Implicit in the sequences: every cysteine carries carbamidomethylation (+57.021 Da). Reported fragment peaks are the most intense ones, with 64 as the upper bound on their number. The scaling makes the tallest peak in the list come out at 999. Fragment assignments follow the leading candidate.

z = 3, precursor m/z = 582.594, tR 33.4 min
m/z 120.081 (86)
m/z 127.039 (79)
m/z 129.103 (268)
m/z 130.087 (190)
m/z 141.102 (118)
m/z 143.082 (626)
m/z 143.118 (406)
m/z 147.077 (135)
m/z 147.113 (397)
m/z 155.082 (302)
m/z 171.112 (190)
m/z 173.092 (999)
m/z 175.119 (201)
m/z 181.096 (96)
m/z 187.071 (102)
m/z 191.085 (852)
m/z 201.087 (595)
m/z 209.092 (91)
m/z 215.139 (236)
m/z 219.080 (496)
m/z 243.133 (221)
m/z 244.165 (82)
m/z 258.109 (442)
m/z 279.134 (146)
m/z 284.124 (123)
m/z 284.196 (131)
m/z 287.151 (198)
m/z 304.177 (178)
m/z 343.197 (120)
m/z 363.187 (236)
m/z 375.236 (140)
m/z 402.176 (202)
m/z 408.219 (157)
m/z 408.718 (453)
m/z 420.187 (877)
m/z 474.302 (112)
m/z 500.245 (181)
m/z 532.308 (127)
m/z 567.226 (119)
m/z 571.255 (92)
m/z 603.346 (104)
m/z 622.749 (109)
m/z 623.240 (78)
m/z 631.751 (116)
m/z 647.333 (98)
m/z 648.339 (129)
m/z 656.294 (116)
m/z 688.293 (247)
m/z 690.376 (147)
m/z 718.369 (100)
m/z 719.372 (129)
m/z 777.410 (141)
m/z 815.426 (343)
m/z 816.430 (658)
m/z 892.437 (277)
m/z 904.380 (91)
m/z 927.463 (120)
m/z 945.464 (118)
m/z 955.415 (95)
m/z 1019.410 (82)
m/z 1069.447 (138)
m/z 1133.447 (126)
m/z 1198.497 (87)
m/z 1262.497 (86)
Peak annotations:
147.113 y1
363.187 y3
500.245 y4
904.380 y7
1019.410 y8
1133.447 y9
567.226 y9++
1262.497 y10
631.751 y10++
688.293 y11++
201.087 b2
258.109 b3
129.103 y1-H2O
130.087 y1-NH3
955.415 y8-CH4SO
1069.447 y9-CH4SO
1198.497 y10-CH4SO
622.749 y10-H2O++
623.240 y10-NH3++
656.294 y11-CH4SO++
173.092 a2
284.196 internal GIL
Best candidate: AEGILENDQM[Oxidation]EHSEK (prob. 99%)
Theoretical neutral mass: 1744.7574 Da; Intensity explained: 34%; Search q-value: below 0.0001; Protein: Putative rRNA methyltransferase (CELE_H06I04.3, Q9N5N9); Position in protein: 728-742; Neutral mass: 1744.760 Da; Order not fixed by the main ion series: A1-E2, Q9-E11, S13-E14

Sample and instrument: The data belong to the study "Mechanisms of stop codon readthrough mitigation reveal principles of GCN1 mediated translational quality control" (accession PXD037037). The study's record names Caenorhabditis elegans and Homo sapiens. Peptides were generated by digestion with trypsin. Acquisition: HCD on Q Exactive HF.